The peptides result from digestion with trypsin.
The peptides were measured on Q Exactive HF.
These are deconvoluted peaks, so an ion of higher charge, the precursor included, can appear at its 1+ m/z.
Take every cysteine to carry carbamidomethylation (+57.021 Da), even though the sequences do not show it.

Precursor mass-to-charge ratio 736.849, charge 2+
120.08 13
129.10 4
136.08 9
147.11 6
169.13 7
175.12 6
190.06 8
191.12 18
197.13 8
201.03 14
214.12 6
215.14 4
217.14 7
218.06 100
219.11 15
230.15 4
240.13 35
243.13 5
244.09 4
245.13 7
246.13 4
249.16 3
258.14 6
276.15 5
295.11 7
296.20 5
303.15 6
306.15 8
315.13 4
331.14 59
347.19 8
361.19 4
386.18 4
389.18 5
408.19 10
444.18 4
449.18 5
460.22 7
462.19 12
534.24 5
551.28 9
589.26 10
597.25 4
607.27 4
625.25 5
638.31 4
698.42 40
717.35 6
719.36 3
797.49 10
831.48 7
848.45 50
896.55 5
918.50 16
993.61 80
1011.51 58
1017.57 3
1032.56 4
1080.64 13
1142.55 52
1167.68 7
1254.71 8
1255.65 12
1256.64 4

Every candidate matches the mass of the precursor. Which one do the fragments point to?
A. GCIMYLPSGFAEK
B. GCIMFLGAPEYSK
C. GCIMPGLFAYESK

A = GCIMYLPSGFAEK. b and y ions with a match: 13 for A, 7 for B and 7 for C.

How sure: secure
Assigned peaks: 147.11 -> y1; 276.15 -> y2; 347.19 -> y3; 551.28 -> y5; 638.31 -> y6; 848.45 -> y8; 1011.51 -> y9; 1142.55 -> y10; 1255.65 -> y11; 218.06 -> b2; 331.14 -> b3; 462.19 -> b4; 625.25 -> b5; 129.10 -> y1-H2O; 258.14 -> y2-H2O; 717.35 -> y7-H2O; 190.06 -> a2; 303.15 -> a3; 597.25 -> a5; 191.12 -> FA-CO internal; 217.14 -> IM-CO internal; 219.11 -> FA internal; 245.13 -> IM internal; 295.11 -> MY internal; 389.18 -> PSGF internal; 408.19 -> IMY internal; 460.22 -> PSGFA internal; 589.26 -> PSGFAE internal; 120.08 -> Imm-F; 136.08 -> Imm-Y